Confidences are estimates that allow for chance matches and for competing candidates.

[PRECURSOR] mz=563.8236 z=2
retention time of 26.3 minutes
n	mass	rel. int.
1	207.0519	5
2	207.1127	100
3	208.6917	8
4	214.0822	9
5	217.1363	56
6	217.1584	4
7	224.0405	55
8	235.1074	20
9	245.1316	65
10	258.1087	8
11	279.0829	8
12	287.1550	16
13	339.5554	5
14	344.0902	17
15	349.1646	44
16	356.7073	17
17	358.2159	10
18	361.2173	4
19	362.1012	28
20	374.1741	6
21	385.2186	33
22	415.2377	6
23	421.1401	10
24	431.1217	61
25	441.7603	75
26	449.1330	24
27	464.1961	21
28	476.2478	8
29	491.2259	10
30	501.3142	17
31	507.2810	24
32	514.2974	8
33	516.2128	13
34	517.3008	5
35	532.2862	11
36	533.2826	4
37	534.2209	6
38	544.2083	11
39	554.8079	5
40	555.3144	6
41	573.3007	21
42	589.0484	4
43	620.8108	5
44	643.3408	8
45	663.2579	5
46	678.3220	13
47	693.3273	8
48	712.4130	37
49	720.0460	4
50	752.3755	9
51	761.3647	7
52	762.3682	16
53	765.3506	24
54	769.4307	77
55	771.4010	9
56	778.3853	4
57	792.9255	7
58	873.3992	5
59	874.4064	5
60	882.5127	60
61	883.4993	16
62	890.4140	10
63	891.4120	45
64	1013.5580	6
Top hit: LMLGPNPTRK
Est. probability: 99%
Elemental formula: C49H87N15O13S; Theoretical neutral mass: 1125.6328 Da; Precursor error: -0.2 ppm; Bond coverage: 5 of 9; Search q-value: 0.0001; Order not fixed by the main ion series: P5-N6, P7-K10
Peak labels:
y4	501.31
y6	712.41
y6²⁺	356.71
y7	769.43
y7²⁺	385.22
y8	882.51
y8²⁺	441.76
y9	1013.56
y9²⁺	507.28
b2	245.13
b3	358.22
b4	415.24
a2	217.14
parent-NH3²⁺	555.31

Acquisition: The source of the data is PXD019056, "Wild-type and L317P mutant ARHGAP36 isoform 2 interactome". The origin of the sample is Mus musculus. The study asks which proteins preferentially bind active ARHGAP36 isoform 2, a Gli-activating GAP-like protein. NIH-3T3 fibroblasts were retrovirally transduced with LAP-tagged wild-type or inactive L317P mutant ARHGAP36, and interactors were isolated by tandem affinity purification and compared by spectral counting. Recorded for this sample: strain: NIH-3T3; material: fibroblast cells; treatment: retroviral transduction of ARHGAP36-LAP; time: 24 hours after transduction; medium: DMEM with 10% calf serum; extract: LAP tandem affinity purification (anti-GFP and S-protein beads), on-bead digest. Protein cleavage by trypsin.